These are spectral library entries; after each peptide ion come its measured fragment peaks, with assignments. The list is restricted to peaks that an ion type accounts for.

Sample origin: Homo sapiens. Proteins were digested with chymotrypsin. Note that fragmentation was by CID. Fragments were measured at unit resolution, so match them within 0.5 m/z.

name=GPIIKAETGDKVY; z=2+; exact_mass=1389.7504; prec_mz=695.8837
#m/z, intensidade, atribuição
268.20, 100, b3
353.22, 104, a4
381.35, 103, b4
562.30, 107, b6-H2O or y10^2
580.27, 102, b6
581.43, 209, y5
605.36, 999, b12^2
682.41, 105, y6
687.10, 482, parent-H2O^2
709.39, 93, b7
810.47, 115, b8
811.48, 189, y7
812.37, 91, y7 M+1
882.38, 158, y8
982.52, 215, b10
983.50, 140, b10 M+1
1010.57, 120, y9
1110.63, 195, b11
1111.68, 169, b11 M+1
1123.61, 84, y10
Estimated confidence: confident, 98%

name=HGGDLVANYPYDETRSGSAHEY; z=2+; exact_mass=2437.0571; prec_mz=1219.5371
#m/z, intensidade, atribuição
579.30, 239, b6
650.35, 138, b7
764.37, 168, b8
899.50, 100, a9
906.43, 120, y8
927.46, 572, b9
928.46, 262, b9 M+1
930.66, 188, y16^2
1007.50, 287, y9 or b10-NH3
1036.75, 225, y18^2
1064.44, 280, b20^2
1118.53, 132, y10-H2O
1122.80, 674, y20^2
1136.52, 642, y10
1137.55, 478, y10 M+1
1151.02, 201, y21^2
1302.62, 447, b12
1303.61, 341, b12 M+1
1431.65, 123, b13
1511.67, 999, y13
1512.66, 807, y13 M+1
1674.73, 289, y14
1675.76, 273, y14 M+1
1788.76, 168, y15
1789.79, 201, y15 M+1
1859.80, 344, y16
1860.84, 408, y16 M+1
Estimated confidence: confident, 99%

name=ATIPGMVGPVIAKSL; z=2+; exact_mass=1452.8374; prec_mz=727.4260
#m/z, intensidade, atribuição
531.39, 48, y5
585.00, 999, y12^2
641.46, 172, y13^2
652.45, 110, b7-H2O
670.48, 74, b7
709.50, 239, y7-H2O or b8-H2O
718.55, 242, parent-H2O^2
784.48, 99, y8
883.57, 63, y9
1036.60, 65, b11
1168.68, 180, y12
1169.69, 50, y12 M+1
Estimated confidence: confident, 99%

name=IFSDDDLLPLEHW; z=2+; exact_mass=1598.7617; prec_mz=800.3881
#m/z, intensidade, atribuição
342.22, 29, y2
578.26, 25, b5
584.30, 21, y4
675.22, 29, b6-H2O
681.34, 999, y5
682.33, 146, y5 M+1
693.30, 48, b6
776.38, 69, y6-H2O
777.53, 22, y6-H2O M+1
778.37, 24, a7
788.25, 72, b7-H2O
789.13, 22, b7-H2O M+1
791.46, 127, parent-H2O^2
794.40, 47, y6
806.36, 36, b7
891.44, 35, a8
901.44, 150, b8-H2O
902.54, 33, b8-H2O M+1
907.48, 50, y7
908.47, 21, y7 M+1
919.43, 414, b8
920.43, 80, b8 M+1
1022.54, 51, y8
1137.49, 31, y9
1252.58, 34, y10
1339.60, 190, y11
1340.65, 52, y11 M+1
Estimated confidence: confident, 99%